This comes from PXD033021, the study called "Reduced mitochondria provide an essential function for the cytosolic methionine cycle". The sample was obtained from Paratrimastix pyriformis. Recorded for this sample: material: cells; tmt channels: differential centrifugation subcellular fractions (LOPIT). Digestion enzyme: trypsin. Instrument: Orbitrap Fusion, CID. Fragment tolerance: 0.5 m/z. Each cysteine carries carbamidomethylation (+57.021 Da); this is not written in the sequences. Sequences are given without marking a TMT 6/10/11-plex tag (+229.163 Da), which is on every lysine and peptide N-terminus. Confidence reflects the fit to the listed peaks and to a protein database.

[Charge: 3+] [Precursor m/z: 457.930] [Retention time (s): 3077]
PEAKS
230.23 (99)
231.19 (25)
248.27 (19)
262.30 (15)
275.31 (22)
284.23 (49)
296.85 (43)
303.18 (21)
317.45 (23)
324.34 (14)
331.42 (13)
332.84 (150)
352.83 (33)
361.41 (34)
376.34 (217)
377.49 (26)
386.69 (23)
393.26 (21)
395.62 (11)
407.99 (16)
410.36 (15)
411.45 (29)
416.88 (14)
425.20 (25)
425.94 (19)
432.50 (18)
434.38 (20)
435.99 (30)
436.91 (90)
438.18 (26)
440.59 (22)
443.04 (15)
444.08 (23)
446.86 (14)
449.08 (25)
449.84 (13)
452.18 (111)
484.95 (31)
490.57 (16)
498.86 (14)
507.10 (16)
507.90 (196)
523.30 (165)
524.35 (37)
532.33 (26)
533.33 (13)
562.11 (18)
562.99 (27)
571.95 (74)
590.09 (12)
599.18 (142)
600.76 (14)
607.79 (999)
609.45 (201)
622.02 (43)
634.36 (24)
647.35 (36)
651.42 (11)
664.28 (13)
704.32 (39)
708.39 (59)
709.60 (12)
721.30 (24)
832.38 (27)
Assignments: 376.34 -> y1 +K | 523.30 -> y2 +F | 708.39 -> y4 +GQ | 393.26 -> b1 +Y | 332.84 -> b3^2 +RD | 721.30 -> b4 +G | 361.41 -> b4^2 | 425.20 -> b5^2 +Q | 634.36 -> y3-NH3 | 532.33 -> b2-NH3 | 647.35 -> b3-NH3 | 452.18 -> p-H2O^3 | 377.49 -> y1+i | 524.35 -> y2+i
Potential peptides: {"YRDGQFK": 0.99}
Mods: only the fixed ones | Theoretical neutral mass: 1370.7712 Da | Matched intensity: 26% | Cleavages seen: 5 of 6 | Species: Paratrimastix pyriformis | Residues whose order the peaks leave open: R2-D3